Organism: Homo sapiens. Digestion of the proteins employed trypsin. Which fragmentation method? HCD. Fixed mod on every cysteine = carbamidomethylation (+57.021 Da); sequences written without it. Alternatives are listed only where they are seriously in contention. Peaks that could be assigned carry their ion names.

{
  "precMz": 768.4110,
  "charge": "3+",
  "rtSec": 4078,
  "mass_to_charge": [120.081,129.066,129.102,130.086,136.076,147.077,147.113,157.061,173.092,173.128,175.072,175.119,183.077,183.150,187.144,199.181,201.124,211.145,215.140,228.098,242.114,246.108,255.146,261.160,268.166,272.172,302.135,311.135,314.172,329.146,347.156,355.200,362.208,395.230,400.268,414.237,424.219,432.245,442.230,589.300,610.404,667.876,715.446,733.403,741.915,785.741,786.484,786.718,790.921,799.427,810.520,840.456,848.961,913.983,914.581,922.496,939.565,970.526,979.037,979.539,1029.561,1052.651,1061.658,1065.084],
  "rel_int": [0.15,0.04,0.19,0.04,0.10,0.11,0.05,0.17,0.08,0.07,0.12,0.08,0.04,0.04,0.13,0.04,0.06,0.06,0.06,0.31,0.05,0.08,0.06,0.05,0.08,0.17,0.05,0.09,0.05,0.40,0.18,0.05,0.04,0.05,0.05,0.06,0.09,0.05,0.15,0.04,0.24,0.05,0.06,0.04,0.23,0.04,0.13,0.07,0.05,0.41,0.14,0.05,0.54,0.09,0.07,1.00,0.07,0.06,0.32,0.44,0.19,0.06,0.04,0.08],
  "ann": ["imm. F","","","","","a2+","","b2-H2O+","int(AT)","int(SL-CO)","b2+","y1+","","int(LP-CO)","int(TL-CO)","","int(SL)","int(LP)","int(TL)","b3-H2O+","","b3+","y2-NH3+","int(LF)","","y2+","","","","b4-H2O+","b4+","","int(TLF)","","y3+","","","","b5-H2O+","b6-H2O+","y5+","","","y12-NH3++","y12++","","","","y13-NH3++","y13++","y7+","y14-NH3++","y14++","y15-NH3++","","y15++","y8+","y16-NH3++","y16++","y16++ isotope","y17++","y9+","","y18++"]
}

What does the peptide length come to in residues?
Residue count: 20.

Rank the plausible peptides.
SSATLFVDCNRIESLPIKPR - 99%

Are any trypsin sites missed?
1 (after R11).

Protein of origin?
Collagen alpha-1(IX) chain (COL9A1, P20849), residues 190 to 209.